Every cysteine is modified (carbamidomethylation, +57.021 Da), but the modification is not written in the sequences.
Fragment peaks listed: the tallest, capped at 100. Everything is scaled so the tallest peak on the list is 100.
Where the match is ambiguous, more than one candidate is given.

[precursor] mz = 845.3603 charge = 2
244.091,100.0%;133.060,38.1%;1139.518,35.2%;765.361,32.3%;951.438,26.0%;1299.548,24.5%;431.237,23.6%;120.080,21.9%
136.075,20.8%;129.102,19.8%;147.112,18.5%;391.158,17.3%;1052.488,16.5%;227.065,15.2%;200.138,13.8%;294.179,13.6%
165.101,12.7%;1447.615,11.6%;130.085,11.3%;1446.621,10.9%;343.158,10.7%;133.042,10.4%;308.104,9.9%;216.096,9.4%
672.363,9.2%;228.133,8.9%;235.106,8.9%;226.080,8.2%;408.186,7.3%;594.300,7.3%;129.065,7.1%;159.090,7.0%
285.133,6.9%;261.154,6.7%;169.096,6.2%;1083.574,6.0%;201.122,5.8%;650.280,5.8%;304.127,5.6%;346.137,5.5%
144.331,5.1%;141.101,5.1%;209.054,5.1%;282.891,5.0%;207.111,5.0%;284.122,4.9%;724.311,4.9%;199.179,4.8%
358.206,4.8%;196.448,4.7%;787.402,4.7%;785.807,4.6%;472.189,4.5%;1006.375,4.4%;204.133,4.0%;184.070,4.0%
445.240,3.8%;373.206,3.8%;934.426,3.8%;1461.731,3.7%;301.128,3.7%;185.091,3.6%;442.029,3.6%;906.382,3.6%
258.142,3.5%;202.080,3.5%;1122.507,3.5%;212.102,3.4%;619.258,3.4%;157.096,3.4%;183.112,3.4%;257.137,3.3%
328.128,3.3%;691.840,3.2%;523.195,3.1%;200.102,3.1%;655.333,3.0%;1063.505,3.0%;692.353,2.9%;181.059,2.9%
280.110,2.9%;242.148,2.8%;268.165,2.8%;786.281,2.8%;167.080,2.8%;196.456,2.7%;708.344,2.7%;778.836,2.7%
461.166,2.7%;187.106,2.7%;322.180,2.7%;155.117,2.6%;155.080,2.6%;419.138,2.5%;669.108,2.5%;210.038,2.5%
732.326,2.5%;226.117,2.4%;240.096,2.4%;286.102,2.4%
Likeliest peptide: DQFCSTWGNYHFK [99%]
Elemental formula: C77H100N20O22S
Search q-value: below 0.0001
Neutral mass: 1688.706 Da
Peak labels:
F immonium: 120.080
y1-18: 129.102
y1-17: 130.085
C(cam) immonium: 133.042
Y immonium: 136.075
y1: 147.112
W immonium: 159.090
a2: 216.096
b2-18: 226.080
b2-17: 227.065
b2: 244.091
internal HF-28: 257.137
internal FC-28: 280.110
internal HF: 285.133
y2: 294.179
internal YH: 301.128
internal FC: 308.104
b3: 391.158
y3: 431.237
internal GNYH: 472.189
internal QFCS: 523.195
y4: 594.300
y10(2+): 650.280
y5: 708.344
y6: 765.361
y12-18(2+): 778.836
y7: 951.438
y8: 1052.488
y9: 1139.518
y10: 1299.548
y11: 1446.621
y11 13C: 1447.615

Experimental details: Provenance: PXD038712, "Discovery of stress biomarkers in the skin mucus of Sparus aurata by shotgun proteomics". Material from Sparus aurata was analysed. Gilthead seabream were exposed to mild and more intense levels of different stressors (overcrowding, repeated net-handling, hypoxia) in triplicate tanks, with four fish per tank sampled. Skin mucus proteomes were profiled by shotgun proteomics to find minimally invasive stress biomarkers and stress-related pathway changes. The digestion used trypsin. Recorded on Q Exactive.